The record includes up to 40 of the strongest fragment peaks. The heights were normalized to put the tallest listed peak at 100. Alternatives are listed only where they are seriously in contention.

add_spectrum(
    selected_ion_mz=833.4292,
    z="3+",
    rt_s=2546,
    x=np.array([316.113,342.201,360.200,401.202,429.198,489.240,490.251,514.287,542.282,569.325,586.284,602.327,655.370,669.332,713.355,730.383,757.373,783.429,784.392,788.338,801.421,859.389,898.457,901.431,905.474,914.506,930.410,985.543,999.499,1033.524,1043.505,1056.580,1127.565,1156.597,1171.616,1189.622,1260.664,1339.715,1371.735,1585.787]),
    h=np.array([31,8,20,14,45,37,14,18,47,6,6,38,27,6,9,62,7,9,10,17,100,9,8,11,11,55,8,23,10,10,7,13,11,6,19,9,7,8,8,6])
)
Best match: AEDLIIQDTGASLDAALAQLENAR, 99%
PTMs: none | Species: Myxococcus xanthus | Precursor neutral mass: 2497.266 Da
Matched peaks:
| m/z | ion |
|---|---|
| 360.200 | y3 |
| 489.240 | y4 |
| 602.327 | y5 |
| 730.383 | y6 |
| 801.421 | y7 |
| 914.506 | y8 |
| 985.543 | y9 |
| 1056.580 | y10 |
| 1171.616 | y11 |
| 1371.735 | y13 |
| 316.113 | b3 |
| 429.198 | b4 |
| 542.282 | b5 |
| 655.370 | b6 |
| 783.429 | b7 |
| 898.457 | b8 |
| 999.499 | b9 |
| 1127.565 | b11 |
| 713.355 | y6-NH3 |
| 784.392 | y7-NH3 |
| 401.202 | a4 |
| 514.287 | a5 |
| 342.201 | internal DLI |
Likely interfering peptide: VLDGAILVLC[Carbamidomethyl]SVAGVQSQSITVDR, charge 3, m/z 834.11; its peaks: y8 905.474, y9 1033.524, y11 1189.622, y12 1260.664

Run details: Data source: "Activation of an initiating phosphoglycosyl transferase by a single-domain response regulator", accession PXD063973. In terms of species, the sample is from Myxococcus xanthus DK 1622. Sample details: strain: DK1622 background; material: cells. Digestion: trypsin. Recorded with HCD fragmentation (instrument: Orbitrap Exploris 480).